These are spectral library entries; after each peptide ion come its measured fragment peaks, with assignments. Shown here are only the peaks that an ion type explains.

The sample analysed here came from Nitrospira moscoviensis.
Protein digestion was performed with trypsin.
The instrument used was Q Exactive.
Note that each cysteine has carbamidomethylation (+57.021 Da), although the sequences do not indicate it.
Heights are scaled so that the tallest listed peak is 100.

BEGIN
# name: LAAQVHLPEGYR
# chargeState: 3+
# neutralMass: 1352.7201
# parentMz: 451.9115
mass/charge,relative abundance [%],annotation
101.071,32,Imm-Q
102.055,16,Imm-E
110.071,48,Imm-H
112.087,9,Imm-R-NH3
136.075,20,Imm-Y
157.133,52,a2
158.091,16,y1-NH3
175.118,52,y1
185.128,39,b2
271.139,26,internal AAQ
395.199,18,y3
436.228,22,y7++
621.294,100,y5
734.372,31,y6
871.426,31,y7
970.487,13,y8
END
Conf.: 99%

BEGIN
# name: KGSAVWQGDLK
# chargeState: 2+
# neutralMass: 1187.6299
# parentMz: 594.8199
mass/charge,relative abundance [%],annotation
84.045,6,Imm-Q-NH3
84.081,100,Imm-K-NH3
86.097,25,Imm-L/I
101.071,7,Imm-Q
101.108,7,a1
129.102,72,y1-H2O
130.085,20,y1-NH3
147.112,31,y1
159.091,5,Imm-W
169.097,5,b2-NH3
186.123,8,b2
242.185,4,y2-H2O
258.143,4,internal SAV
260.196,34,y2
301.115,3,internal QGD
344.190,4,b4
432.243,9,y4
443.259,7,b5
487.192,9,internal WQGD
543.278,6,y5-NH3
560.299,8,y5
746.372,12,y6
845.444,6,y7
929.446,16,b9
1060.524,13,y10
END
Conf.: 99%

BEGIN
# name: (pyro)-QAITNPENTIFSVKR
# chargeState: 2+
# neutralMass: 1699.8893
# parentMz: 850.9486
mass/charge,relative abundance [%],annotation
120.080,3,Imm-F
155.080,2,a2
158.091,2,y1-NH3
175.118,24,y1
183.075,2,b2
187.143,5,internal IT-CO
188.101,4,internal TN-CO
197.127,9,internal IT-H2O
198.087,6,internal TN-H2O
199.107,8,internal PE-CO
212.102,2,internal NP
215.138,9,internal IT
216.097,21,internal TN
227.101,13,internal PE
268.164,24,a3
296.159,22,b3
303.212,7,y2
311.171,4,internal ITN-H2O
313.149,2,internal TNP
329.180,5,internal ITN
341.144,15,internal NPE
379.196,38,b4-H2O
397.207,25,b4
402.282,3,y3
442.191,8,internal TNPE
489.312,14,y4
493.237,6,b5-H2O
511.252,4,b5
555.277,3,internal PENTI
586.824,3,y10-H2O++
587.316,6,y10-NH3++
595.828,29,y10++
619.357,2,y5-NH3
636.380,25,y5
644.339,3,y11-NH3++
652.848,3,y11++
720.320,3,b7-NH3
749.461,13,y6
946.547,2,y8-H2O
947.522,4,y8-NH3
964.553,27,y8
1075.580,3,y9-H2O
1076.569,4,y9-NH3
1093.597,12,y9
1172.632,5,y10-H2O
1173.627,13,y10-NH3
1190.646,100,y10
1287.666,4,y11-NH3
1304.693,11,y11
1405.736,4,y12
END
Conf.: 99%

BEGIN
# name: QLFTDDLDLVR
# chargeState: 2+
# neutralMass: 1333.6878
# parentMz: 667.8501
mass/charge,relative abundance [%],annotation
101.071,14,a1
120.080,100,Imm-F
158.092,5,y1-NH3
175.118,63,y1
214.154,55,a2
221.128,8,internal FT-CO
224.138,34,b2-H2O
225.122,6,b2-NH3
242.148,17,b2
249.124,7,internal FT
257.159,7,y2-NH3
274.186,12,y2
332.108,5,internal TDD
387.270,33,y3
389.216,6,b3
502.297,14,y4
615.379,29,y5
658.838,9,parent-H2O++
730.407,22,y6
845.432,22,y7
946.483,34,y8
1076.523,8,y9-NH3
1093.544,43,y9
END
Conf.: 99%